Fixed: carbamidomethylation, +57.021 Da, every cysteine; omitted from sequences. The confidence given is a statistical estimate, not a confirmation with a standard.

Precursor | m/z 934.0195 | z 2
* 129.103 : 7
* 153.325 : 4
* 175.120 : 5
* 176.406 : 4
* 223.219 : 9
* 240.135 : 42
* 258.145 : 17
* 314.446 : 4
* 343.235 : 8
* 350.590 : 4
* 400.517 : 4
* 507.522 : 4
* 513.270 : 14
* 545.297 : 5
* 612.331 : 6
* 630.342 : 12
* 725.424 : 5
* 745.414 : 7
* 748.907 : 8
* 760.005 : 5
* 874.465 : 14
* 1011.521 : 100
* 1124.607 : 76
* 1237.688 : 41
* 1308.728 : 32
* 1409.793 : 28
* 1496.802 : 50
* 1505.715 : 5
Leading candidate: VSALSTAIIHETVELQR - 0.99
Mods: none; Formula: C81H139N23O27; Calculated monoisotopic mass: 1866.0211 Da; Mass error: +1.8 ppm; Matched intensity: 86%; Bond coverage: 12 of 16; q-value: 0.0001; Measured neutral mass: 1866.024 Da
Identified fragments:
* 129.103 : 7 (n/a)
* 153.325 : 4 (n/a)
* 175.120 : 5 (y1)
* 176.406 : 4 (n/a)
* 223.219 : 9 (n/a)
* 240.135 : 42 (b3-H2O)
* 258.145 : 17 (b3)
* 314.446 : 4 (n/a)
* 343.235 : 8 (n/a)
* 350.590 : 4 (n/a)
* 400.517 : 4 (n/a)
* 507.522 : 4 (n/a)
* 513.270 : 14 (n/a)
* 545.297 : 5 (y4)
* 612.331 : 6 (b12++)
* 630.342 : 12 (b7)
* 725.424 : 5 (b8-H2O)
* 745.414 : 7 (y6)
* 748.907 : 8 (y13++)
* 760.005 : 5 (n/a)
* 874.465 : 14 (y7)
* 1011.521 : 100 (y8)
* 1124.607 : 76 (y9)
* 1237.688 : 41 (y10)
* 1308.728 : 32 (y11)
* 1409.793 : 28 (y12)
* 1496.802 : 50 (y13)
* 1505.715 : 5 (n/a)

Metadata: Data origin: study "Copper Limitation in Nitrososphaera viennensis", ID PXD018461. The sample was obtained from Nitrososphaera viennensis EN76. The sample: strain: EN76; material: cells; treatment: copper limitation (TETA chelator); time: 13 days; extract: TRIzol protein extract. Digestion: trypsin. Tandem mass spectra were obtained on Q Exactive Plus. Multiply charged fragments may be listed at their singly charged m/z, since the data were charge-deconvoluted.